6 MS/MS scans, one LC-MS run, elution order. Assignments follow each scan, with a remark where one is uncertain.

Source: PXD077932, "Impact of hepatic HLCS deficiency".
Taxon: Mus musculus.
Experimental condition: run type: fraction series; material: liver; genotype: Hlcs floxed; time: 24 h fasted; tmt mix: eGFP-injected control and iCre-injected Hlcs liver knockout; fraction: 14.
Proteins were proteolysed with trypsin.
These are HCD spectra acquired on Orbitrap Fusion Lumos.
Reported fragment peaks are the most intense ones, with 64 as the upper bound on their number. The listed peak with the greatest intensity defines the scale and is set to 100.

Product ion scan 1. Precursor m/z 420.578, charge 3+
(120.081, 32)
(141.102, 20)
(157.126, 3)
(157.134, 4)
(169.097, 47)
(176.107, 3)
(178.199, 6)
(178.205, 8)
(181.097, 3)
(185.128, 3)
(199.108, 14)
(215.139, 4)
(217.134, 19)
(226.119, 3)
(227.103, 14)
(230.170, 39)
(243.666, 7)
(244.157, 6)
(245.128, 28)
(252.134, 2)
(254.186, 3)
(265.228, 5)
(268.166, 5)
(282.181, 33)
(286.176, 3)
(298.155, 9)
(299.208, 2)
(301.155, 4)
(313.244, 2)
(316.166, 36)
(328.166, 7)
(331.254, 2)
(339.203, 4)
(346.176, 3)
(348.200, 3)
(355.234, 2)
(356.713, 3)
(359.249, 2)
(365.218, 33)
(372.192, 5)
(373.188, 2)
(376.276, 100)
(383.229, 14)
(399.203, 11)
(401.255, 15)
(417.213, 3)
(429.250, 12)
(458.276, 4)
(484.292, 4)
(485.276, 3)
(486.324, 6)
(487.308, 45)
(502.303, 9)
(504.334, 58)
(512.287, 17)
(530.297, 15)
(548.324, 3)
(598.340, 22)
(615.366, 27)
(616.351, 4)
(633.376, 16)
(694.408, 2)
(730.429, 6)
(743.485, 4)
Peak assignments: y1 (376.28), y2 (504.33), int PA (169.10), y2-NH3 (487.31), intact tag (230.17), b3 (316.17), int PAL (282.18), immonium F (120.08), b2 (245.13), y3-H2O (615.37), int PA-CO (141.10), a2 (217.13), b5-H2O (512.29), y3 (633.38), a4 (401.26), b5 (530.30), int PALT (383.23), int TP (199.11), int PE (227.10), b4 (429.25), a5 (502.30), b3-H2O (298.16), y2-H2O (486.32), y4 (730.43), y2-NH3²⁺ (244.16), int ALT-H2O (268.17), int AL-CO (157.13), y3-NH3 (616.35), int LT (215.14), y7³⁺ (339.20), int AL (185.13), int ALT (286.18), int TP-H2O (181.10), y4-H2O²⁺ (356.71), y1-NH3 (359.25)
Possible identities:
#1 FPALTPEQK[TMT6plex]	firm
Elemental formula: C56[13C]4H95N12[15N]O16 | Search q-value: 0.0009 | Taxon: Mus musculus | Observed mass: 1258.712 Da | Stretches of unproven order: F1-P2

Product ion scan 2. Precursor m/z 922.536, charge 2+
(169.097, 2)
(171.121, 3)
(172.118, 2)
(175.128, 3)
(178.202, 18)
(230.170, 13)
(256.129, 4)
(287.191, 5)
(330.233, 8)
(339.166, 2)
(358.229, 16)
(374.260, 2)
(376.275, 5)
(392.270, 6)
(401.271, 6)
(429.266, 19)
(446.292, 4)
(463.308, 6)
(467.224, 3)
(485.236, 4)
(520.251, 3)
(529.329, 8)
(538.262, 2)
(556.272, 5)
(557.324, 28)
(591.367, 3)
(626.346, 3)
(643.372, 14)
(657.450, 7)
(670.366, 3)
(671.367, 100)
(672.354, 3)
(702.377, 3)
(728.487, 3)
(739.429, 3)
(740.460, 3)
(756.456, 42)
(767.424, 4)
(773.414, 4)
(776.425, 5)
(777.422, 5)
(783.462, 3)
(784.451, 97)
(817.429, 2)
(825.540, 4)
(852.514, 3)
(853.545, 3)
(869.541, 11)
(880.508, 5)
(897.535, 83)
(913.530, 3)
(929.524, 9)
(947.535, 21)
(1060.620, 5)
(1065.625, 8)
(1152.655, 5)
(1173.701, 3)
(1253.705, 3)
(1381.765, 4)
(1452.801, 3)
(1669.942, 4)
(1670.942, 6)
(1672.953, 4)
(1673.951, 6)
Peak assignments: nothing assigned
Possible identities: no confident match
Observed mass: 1843.057 Da

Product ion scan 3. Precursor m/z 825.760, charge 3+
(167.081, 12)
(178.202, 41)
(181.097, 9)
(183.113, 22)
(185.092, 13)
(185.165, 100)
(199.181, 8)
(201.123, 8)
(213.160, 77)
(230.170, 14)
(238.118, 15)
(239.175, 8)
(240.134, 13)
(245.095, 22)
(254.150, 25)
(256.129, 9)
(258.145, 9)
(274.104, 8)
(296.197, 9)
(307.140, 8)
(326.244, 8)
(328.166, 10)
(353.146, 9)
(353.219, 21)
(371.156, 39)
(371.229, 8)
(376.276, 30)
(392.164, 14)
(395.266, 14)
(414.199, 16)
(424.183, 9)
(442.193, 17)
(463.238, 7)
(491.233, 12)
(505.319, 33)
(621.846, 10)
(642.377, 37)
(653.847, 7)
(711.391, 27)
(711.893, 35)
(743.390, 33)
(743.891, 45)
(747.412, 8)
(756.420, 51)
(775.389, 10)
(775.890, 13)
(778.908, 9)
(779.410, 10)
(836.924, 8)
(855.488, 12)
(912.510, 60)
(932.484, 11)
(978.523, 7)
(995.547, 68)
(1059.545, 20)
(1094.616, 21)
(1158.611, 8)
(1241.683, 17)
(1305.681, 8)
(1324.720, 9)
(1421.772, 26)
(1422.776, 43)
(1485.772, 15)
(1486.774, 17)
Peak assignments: y7-CH4SO (995.55), y6 (912.51), y4 (756.42), y3 (642.38), y2 (505.32), y1 (376.28), y8-CH4SO (1094.62), y7 (1059.55), y9-CH4SO (1241.68), intact tag (230.17), y5 (855.49), y8 (1158.61), y9 (1305.68)
Possible identities:
#1 [TMT6plex]-ISAPSADAPMFVM[Oxidation]GVNHEK[TMT6plex]	good
Elemental formula: C103[13C]8H177N25[15N]2O32S2 | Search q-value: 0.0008 | Observed mass: 2474.258 Da | Stretches of unproven order: I1-M10

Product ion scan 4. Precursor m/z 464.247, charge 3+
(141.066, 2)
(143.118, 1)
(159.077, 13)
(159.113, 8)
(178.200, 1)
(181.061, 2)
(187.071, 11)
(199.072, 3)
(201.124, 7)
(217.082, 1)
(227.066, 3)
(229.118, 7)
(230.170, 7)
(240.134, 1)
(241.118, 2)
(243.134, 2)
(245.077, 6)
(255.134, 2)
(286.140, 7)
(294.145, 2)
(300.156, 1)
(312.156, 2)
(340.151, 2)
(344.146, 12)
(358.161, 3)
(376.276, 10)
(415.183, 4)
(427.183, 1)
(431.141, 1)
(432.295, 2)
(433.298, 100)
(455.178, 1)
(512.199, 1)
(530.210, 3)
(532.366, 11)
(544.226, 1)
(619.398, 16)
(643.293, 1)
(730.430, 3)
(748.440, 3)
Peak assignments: y2 (433.30), y4 (619.40), a2 (159.08), int VED (344.15), b2 (187.07), y3 (532.37), y1 (376.28), int VE (229.12), intact tag (230.17), int VE-CO (201.12), b3 (286.14), int ED (245.08), b4 (415.18), b5 (530.21), y5 (748.44), y5-H2O (730.43), int EDL (358.16), int ES-H2O (199.07), int ED-H2O (227.07), int EDL-H2O (340.15), int LE (243.13), int ES (217.08), b5-H2O (512.20), int AVE (300.16), b6 (643.29)
Possible identities:
#1 DAVEDLESVGK[TMT6plex]	firm
Elemental formula: C56[13C]4H100N13[15N]O23 | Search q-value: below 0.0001 | Taxon: Homo sapiens | Observed mass: 1389.719 Da | Stretches of unproven order: D1-A2

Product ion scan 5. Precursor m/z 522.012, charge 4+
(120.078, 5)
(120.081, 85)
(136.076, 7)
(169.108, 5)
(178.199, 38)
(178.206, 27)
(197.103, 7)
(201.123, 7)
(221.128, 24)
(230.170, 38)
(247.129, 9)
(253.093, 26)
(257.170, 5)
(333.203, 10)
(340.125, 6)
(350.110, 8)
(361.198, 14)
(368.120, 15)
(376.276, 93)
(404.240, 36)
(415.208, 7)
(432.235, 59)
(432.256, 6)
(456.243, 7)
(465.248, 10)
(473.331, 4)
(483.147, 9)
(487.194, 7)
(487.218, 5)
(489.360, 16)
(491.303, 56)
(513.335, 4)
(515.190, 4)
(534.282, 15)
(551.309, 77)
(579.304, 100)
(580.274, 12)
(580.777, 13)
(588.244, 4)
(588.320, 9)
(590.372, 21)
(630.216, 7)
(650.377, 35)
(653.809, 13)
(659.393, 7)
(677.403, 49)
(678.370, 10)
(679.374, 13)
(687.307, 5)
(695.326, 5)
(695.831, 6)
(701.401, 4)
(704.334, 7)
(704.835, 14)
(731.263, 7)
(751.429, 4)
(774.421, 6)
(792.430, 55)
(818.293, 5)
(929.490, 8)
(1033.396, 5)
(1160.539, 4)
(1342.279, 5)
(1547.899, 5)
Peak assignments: b5 (579.30), y1 (376.28), immonium F (120.08), a5 (551.31), b4 (432.24), y2 (491.30), y5 (792.43), y4 (677.40), intact tag (230.17), a4 (404.24), a6 (650.38), int DH (253.09), y3 (590.37), int DDH (368.12), b3 (361.20), y8²⁺+i (580.78), y9²⁺ (653.81), y8²⁺ (580.27), y6²⁺ (465.25), a3 (333.20), b6 (678.37), int DDHD (483.15), y6 (929.49), y10²⁺ (704.33), y6-H2O²⁺ (456.24), int VT (201.12), y4-H2O (659.39), b2-NH3 (197.10), b4-NH3 (415.21), y10-H2O²⁺+i (695.83), y5-H2O (774.42), int HDS (340.13), y10-H2O²⁺ (695.33), int FDDH (515.19)
Possible identities:
#1 RGFAFVTFDDHDSVDK[TMT6plex]	firm
Elemental formula: C91[13C]4H138N23[15N]O29 | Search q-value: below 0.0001 | Observed mass: 2084.019 Da | Stretches of unproven order: R1-F3

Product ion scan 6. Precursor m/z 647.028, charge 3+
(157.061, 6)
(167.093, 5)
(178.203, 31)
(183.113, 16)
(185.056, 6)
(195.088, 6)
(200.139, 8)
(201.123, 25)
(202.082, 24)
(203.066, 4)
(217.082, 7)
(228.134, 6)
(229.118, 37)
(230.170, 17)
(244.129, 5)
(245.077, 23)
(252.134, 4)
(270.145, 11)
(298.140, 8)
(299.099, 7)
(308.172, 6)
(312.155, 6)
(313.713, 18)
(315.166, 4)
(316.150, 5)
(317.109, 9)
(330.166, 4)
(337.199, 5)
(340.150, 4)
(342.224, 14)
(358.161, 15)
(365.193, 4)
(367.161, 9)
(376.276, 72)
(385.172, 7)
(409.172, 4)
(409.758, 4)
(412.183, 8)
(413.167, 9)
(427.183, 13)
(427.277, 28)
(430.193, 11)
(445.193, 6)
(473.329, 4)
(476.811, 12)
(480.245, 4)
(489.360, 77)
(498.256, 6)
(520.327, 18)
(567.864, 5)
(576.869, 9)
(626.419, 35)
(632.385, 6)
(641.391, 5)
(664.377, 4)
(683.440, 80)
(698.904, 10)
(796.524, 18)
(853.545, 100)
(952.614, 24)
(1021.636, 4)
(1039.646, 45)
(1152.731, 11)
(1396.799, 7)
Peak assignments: y6 (853.55), y4 (683.44), y2 (489.36), y1 (376.28), y8 (1039.65), b2 (229.12), y3 (626.42), y6²⁺ (427.28), a2 (201.12), y7 (952.61), int SN (202.08), int DE (245.08), y3²⁺ (313.71), y8²⁺ (520.33), y5 (796.52), intact tag (230.17), int LDE (358.16), y4²⁺ (342.22), y7²⁺ (476.81), b4 (430.19), y9 (1152.73), y11²⁺ (698.90), y9²⁺ (576.87), int DSN (317.11), b4-NH3 (413.17), b3-H2O (298.14), b4-H2O (412.18), int NL-CO (200.14), int DE-CO (217.08), y11 (1396.80), int DSN-H2O (299.10), int DELS (445.19), int NL (228.13), int ELS-H2O (312.16), y10-H2O²⁺ (632.39), int GH (195.09), int LGH (308.17), int DS-H2O (185.06), y10²⁺ (641.39), int SVG (244.13), b3 (316.15), y9-H2O²⁺ (567.86), int GH-CO (167.09), int ELS (330.17), y8-H2O (1021.64), int DS (203.07), int GLGH (365.19), int SNL (315.17), int LDE-H2O (340.15)
Possible identities:
#1 IDSNLDELSVGLGHLK[TMT6plex]	firm
Elemental formula: C82[13C]4H144N21[15N]O28 | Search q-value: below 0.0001 | Taxon: Mus musculus | Observed mass: 1938.062 Da | Stretches of unproven order: I1-D2